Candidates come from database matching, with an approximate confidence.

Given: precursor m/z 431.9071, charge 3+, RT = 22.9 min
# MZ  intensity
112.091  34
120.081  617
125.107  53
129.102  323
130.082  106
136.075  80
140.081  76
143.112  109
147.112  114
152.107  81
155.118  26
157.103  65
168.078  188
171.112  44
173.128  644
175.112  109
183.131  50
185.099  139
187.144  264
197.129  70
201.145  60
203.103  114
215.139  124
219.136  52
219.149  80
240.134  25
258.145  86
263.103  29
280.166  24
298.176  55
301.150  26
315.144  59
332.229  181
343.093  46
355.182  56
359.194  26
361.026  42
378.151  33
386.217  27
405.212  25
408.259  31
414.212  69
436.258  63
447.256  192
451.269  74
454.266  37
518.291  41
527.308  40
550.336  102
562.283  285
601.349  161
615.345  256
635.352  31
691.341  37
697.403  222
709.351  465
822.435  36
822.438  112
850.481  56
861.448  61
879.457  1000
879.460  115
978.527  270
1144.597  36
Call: LTTVGLFDDGKK
How sure: 0.99
Chemical formula: C58H96N14O19
Monoisotopic mass: 1292.6976 Da
Error: +1.4 ppm
Matched intensity: 56%
Backbone bonds with an ion: 9 of 11
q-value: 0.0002
Precursor neutral mass: 1292.699 Da
Termini: one end was not made by the enzyme
Ions assigned: 147.11 [y1], 332.23 [y3], 447.26 [y4], 562.28 [y5], 709.35 [y6], 355.18 [y6++], 822.44 [y7], 879.46 [y8], 978.53 [y9], 215.14 [b2], 129.10 [y1-H2O], 691.34 [y6-H2O], 861.45 [y8-H2O], 197.13 [b2-H2O], 298.18 [b3-H2O], 454.27 [b5-H2O], 187.14 [a2], 171.11 [internal GL], 203.10 [internal TT], 240.13 [internal TVG-H2O], 258.15 [internal TVG], 263.10 [internal FD], 301.15 [internal DGK], 359.19 [internal TTVG], 120.08 [imm F]

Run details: Digestion protease: trypsin.